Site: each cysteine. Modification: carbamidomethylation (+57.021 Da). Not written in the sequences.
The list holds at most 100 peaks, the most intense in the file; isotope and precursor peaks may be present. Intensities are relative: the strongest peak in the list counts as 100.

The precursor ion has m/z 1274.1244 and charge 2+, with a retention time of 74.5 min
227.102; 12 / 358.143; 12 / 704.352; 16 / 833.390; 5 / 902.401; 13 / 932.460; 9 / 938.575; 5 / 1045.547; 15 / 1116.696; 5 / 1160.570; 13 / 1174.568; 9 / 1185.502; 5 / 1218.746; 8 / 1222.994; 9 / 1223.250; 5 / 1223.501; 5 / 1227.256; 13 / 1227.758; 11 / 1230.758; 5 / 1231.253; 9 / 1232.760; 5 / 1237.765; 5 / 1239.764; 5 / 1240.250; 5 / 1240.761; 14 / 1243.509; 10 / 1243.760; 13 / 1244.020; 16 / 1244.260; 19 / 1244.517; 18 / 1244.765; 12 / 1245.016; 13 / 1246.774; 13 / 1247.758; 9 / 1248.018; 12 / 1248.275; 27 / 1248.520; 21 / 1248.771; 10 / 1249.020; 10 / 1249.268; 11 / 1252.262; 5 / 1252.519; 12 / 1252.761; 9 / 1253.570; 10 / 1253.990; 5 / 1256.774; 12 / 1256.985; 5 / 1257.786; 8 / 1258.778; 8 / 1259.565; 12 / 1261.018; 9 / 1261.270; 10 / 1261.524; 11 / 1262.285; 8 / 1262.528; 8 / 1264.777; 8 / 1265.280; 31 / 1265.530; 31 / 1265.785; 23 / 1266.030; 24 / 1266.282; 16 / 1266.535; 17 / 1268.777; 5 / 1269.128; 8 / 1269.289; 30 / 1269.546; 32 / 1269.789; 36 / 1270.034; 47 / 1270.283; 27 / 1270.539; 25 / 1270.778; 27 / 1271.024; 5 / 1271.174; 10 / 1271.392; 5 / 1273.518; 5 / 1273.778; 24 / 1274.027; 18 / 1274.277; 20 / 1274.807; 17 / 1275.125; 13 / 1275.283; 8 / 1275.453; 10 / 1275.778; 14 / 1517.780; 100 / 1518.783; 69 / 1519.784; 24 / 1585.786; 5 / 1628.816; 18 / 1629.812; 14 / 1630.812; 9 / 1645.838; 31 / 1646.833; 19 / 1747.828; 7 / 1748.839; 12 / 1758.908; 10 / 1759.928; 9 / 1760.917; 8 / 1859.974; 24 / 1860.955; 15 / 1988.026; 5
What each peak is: 704.352 -> y_6; 833.390 -> y_7; 932.460 -> y_8; 1045.547 -> y_9; 1160.570 -> y_10; 1517.780 -> y_13; 1645.838 -> y_14; 1758.908 -> y_15; 1859.974 -> y_16; 1988.026 -> y_17; 902.401 -> b_8; 1628.816 -> y_14-NH3; 1518.783 -> y_13 iso1; 1519.784 -> y_13 iso2; 1629.812 -> y_14-NH3 iso1; 1630.812 -> y_14-NH3 iso2; 1646.833 -> y_14 iso1
Candidate peptides:
1) GNCDLQTLQPFLDLVEGMNVQR (99%)
PTMs: only the fixed ones; Chemical formula: C108H175N31O36S2; Calculated monoisotopic mass: 2546.2257 Da; Error: +3.3 ppm; Backbone bonds with an ion: 10 of 21; Source protein: Slr2005 protein (slr2005, P73222); Organism: Synechocystis sp.; Measured neutral mass: 2546.234 Da; Order taken from the database: G1-L5, P10-L12, G17-R22

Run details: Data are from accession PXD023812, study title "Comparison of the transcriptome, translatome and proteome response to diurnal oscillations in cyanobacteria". The sample material stems from Synechocystis sp. PCC 6803 substr. GT-I. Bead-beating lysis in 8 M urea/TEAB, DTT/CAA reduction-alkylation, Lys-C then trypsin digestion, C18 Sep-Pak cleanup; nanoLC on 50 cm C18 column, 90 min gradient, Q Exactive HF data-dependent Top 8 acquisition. Sample conditions: strain: PCC 6803 substrain GT-I; material: cells; medium: BG-11; setting: turbidostat photobioreactor, artificial day-night light regime, 7% CO2. The proteins were cleaved with trypsin. Fragment spectra were generated by HCD and measured on Q Exactive HF.